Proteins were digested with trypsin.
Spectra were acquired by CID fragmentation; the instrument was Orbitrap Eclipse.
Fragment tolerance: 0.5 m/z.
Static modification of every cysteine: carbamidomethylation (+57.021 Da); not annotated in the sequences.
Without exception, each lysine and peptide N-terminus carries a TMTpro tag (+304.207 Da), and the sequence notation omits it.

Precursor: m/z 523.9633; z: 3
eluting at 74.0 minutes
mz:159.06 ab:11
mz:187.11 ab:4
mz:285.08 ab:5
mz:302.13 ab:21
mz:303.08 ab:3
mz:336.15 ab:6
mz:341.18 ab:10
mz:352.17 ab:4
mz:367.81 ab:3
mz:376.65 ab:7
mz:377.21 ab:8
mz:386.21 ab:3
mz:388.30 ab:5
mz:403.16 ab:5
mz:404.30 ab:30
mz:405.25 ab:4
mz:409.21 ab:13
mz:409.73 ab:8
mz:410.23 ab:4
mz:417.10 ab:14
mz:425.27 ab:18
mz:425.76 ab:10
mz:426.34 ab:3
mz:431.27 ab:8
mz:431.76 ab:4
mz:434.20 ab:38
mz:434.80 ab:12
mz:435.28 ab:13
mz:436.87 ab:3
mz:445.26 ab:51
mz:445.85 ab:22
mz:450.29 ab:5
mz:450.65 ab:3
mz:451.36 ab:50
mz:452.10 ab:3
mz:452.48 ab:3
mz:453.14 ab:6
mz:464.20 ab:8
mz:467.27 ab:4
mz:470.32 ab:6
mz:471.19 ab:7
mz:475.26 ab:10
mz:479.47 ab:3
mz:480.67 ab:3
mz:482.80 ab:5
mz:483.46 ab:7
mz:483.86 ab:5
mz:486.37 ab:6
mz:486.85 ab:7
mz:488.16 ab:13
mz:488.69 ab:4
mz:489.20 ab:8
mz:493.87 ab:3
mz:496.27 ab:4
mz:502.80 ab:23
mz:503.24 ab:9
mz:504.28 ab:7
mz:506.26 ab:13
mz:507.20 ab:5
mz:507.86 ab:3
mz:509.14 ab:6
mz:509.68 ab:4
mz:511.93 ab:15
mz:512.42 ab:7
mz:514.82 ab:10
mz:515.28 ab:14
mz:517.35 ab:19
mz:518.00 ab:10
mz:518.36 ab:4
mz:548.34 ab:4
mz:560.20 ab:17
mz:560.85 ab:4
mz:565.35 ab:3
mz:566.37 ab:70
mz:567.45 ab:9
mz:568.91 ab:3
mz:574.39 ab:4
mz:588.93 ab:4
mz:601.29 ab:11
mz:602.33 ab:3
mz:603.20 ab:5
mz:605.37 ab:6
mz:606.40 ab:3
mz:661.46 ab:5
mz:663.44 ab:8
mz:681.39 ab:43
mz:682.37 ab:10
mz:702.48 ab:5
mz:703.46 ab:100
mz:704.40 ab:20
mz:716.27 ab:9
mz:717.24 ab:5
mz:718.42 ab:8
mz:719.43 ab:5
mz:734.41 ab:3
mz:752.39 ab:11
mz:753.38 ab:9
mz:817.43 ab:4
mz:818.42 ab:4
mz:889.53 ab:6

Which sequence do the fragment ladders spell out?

For precursor m/z 523.9633 and charge 3+: neutral mass 1568.868 Da.

y fragments, read from the C-terminus, starting with one water and one proton (19.018):
y1 451.36: +432.34 = K(+304.21)
y2 566.37: +115.01 = D
y3 681.39: +115.02 = D
How far from the last y ion to MH+? 888.49 = an unread stretch

b ions: N-terminus first, starting mass one proton (1.007):
b1 404.30: +403.29 = V with the terminal +304.21
b2 517.35: +113.05 = L/I
b3 574.39: +57.04 = G
b4 703.46: +129.07 = E
b5 889.53: +186.07 = W
Mass difference, last b ion to MH+ minus H2O: 662.33 = an unread stretch

Record: peptide VIGEWDDK, matched; mass 1568.870 Da, calculated. Telling L from I takes more than these masses.

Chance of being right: 0.99
Marked peaks: immonium W 159.06, y3++ 341.18, b1 404.30, b1 isotope 405.25, y4-H2O++ 425.27, y4++ 434.20, b5++ 445.26, y1 451.36, b6++ 502.80, b2 517.35, parent-H2O+++ 518.00, y2-H2O 548.34, b7++ 560.20, y2 566.37, y2 isotope 567.45, b3 574.39, y3 681.39, y3 isotope 682.37, b4 703.46, b4 isotope 704.40, b5 889.53